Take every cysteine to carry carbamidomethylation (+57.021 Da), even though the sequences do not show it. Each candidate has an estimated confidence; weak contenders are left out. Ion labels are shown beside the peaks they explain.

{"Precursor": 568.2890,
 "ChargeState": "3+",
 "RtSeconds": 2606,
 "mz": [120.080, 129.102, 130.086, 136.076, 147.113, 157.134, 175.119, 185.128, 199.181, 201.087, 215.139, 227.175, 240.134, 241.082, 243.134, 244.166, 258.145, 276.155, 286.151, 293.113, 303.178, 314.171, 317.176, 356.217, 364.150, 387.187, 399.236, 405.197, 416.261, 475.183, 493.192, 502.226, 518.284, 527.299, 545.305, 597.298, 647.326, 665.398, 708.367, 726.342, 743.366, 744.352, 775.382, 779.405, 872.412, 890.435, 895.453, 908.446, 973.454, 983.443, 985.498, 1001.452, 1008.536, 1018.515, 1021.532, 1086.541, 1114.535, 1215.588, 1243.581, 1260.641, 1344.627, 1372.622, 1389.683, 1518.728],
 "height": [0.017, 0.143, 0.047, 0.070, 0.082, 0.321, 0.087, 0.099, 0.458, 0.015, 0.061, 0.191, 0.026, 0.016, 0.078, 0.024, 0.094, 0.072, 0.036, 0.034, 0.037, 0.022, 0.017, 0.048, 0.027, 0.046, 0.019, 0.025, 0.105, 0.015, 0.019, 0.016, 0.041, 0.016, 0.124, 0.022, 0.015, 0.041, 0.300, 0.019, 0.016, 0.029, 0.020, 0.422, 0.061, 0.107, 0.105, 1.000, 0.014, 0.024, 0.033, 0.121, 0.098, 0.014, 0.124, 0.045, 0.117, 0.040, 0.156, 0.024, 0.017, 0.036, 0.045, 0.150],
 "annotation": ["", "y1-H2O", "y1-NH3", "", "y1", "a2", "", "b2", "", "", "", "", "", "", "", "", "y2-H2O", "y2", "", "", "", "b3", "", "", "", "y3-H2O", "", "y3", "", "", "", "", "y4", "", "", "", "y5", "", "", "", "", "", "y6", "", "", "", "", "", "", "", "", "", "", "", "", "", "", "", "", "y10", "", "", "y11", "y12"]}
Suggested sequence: ALEESRIEQELEEK
Posterior probability: 0.99
Could also be: none found
PTMs: none
Elemental formula: C71H119N19O29
Calculated monoisotopic mass: 1701.8421 Da
Share of listed intensity explained: 22%
Cleavages seen: 9 of 13
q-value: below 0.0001
Neutral mass: 1701.845 Da
Order taken from the database: A1-L2, S5-E8
Likely also present: LLEAYEIQR (2+, m/z 567.81): y1 (175.119), b2 (227.175), y2 (303.178), b3 (356.217), y3 (416.261), y4 (545.305), y5 (708.367), y6 (779.405), y7 (908.446), y8 (1021.532)

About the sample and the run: The biological source of the sample is Schistosoma mansoni. Sample details: material: esophageal fragment; time: adult, 45 days after mouse infection. Digestion enzyme: trypsin.